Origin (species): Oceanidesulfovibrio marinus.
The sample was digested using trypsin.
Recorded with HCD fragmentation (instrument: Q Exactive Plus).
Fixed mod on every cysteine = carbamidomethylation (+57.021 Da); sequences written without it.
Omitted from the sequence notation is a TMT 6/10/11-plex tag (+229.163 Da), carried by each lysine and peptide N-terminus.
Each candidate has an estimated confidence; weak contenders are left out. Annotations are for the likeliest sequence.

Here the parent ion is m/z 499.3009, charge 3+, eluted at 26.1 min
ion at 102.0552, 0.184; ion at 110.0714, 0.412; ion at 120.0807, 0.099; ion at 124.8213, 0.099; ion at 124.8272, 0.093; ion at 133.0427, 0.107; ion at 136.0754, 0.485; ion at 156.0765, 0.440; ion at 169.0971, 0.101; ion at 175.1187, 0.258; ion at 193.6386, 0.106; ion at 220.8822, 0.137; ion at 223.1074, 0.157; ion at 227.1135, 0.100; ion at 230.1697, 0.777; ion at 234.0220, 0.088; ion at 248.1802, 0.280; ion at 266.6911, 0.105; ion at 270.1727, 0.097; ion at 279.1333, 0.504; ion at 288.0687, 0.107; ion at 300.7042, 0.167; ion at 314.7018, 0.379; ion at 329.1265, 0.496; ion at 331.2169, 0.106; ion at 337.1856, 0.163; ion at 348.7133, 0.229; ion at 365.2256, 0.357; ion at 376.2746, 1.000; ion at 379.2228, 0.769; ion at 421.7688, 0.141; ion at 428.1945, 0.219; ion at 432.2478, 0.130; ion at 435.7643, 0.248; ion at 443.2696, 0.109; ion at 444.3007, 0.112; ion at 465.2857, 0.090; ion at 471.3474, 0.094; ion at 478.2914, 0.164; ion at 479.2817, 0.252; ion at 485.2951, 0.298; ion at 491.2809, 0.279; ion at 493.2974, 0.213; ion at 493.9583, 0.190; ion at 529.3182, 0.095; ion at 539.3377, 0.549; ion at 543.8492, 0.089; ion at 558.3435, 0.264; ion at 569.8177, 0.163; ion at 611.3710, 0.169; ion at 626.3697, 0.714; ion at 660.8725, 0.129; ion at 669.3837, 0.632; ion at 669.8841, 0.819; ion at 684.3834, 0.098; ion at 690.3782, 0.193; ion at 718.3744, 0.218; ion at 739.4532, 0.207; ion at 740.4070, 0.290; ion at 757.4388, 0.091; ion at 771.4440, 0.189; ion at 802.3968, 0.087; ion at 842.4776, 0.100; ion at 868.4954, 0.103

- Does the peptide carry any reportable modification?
  No modifications to list.

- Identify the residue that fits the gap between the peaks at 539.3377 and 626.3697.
  Subtraction gives 87.0320, which matches the residue mass of serine (S) (87.0320).

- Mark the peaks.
  - y1, 376.2746
- intact tag, 230.1697
- b4²⁺, 379.2228
- y3, 626.3697
- y2, 539.3377
- Y immonium, 136.0754
- b3²⁺, 314.7018
- b4-NH3, 740.4070
- b6²⁺, 479.2817
- b5²⁺, 435.7643
- precursor-H2O³⁺, 493.2974
- y4, 739.4532
- E immonium, 102.0552
- b3-NH3, 611.3710
- b1²⁺, 193.6386
- y5, 868.4954
- y2²⁺, 270.1727
- b4, 757.4388

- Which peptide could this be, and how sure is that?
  {"RLEELSYK": "99%"}

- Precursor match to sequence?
  The computed m/z is 499.3010; the error is therefore -0.2 ppm.

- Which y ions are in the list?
  y1, y2, y3, y4 and y5.

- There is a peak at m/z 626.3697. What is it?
  At m/z 626.3697: y3, corresponding to the last 3 residues (SYK), charge 1+.

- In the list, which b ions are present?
  b1, b3, b4, b5 and b6.